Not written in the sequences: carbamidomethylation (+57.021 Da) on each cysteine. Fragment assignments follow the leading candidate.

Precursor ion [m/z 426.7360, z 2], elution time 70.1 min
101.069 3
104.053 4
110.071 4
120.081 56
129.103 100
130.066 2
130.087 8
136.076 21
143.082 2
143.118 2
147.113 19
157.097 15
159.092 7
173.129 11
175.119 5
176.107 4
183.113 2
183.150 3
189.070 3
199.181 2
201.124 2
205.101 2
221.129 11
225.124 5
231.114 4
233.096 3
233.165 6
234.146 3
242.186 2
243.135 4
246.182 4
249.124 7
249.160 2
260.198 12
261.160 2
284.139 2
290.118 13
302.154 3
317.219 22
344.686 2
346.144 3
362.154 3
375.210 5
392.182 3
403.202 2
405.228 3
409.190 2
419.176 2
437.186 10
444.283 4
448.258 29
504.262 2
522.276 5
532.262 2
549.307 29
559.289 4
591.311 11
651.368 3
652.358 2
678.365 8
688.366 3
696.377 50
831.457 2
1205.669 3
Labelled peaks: 104.053 [imm(M)], 120.081 [imm(F)], 129.103 [a2], 130.087 [y1-NH3], 147.113 [y1], 157.097 [b2], 189.070 [MG internal], 205.101 [TM-CO internal], 221.129 [FT-CO internal], 231.114 [FT-H2O internal], 233.096 [TM internal], 242.186 [y2-H2O], 249.124 [FT internal], 260.198 [y2], 290.118 [TMG internal], 302.154 [MGL internal], 317.219 [y3], 403.202 [TMGL internal], 437.186 [FTMG internal], 448.258 [y4], 549.307 [y5], 678.365 [y6-H2O], 696.377 [y6]
Hits: {"GVFTMGLK": "99%"}
Molecular formula: C39H65N9O10S
Calculated mass: 851.4575 Da
Explained intensity: 72%
Bonds covered: 6 of 7
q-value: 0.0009
From protein: Outer dense fiber protein 3 (g.8452, A0A1B6FKW1)
Location: 139-146

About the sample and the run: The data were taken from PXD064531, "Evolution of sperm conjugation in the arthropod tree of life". Digestion: trypsin. Which instrument? Orbitrap Fusion Lumos.